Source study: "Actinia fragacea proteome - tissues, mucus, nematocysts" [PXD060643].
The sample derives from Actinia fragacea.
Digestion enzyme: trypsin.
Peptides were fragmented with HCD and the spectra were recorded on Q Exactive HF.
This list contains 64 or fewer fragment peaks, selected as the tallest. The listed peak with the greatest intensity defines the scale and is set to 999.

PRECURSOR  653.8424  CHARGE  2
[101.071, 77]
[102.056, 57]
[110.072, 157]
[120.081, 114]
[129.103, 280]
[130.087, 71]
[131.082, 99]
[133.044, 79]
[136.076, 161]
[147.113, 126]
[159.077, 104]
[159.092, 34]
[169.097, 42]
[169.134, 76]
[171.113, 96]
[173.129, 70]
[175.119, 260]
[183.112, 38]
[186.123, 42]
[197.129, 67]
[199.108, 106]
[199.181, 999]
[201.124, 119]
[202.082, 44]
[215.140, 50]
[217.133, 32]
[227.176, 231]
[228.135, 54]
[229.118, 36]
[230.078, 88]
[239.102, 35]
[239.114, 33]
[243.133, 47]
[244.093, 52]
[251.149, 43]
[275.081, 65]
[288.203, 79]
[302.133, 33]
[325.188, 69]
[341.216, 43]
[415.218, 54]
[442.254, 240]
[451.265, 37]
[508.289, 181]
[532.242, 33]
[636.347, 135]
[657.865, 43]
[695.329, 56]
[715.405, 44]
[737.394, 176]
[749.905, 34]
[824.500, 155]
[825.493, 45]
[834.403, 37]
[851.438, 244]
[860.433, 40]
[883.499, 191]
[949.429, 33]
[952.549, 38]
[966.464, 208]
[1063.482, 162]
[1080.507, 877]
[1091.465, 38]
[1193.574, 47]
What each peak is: 101.071 (immonium Q), 136.076 (immonium Y), 175.119 (y1), 199.181 (a2), 202.082 (int ND-CO), 227.176 (b2), 228.135 (int IN), 230.078 (int ND), 288.203 (y2), 341.216 (b3), 451.265 (y3), 508.289 (y4), 532.242 (y9-NH3²⁺), 636.347 (y5), 737.394 (y6), 834.403 (y7-NH3), 851.438 (y7), 949.429 (y8-NH3), 966.464 (y8), 1063.482 (y9-NH3), 1080.507 (y9)
Hits:
#1 LINDNTQGYLR (secure, 99%)
Formula: C56H91N17O19
Calculated mass: 1305.6677 Da
Error: +1.9 ppm
Matched intensity: 56%
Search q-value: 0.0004
Protein: DnaJ homolog subfamily C member 3-like (LOC116286379, A0A6P8GZ01)
Location: 209-219
Neutral mass: 1305.670 Da
Order not fixed by the main ion series: none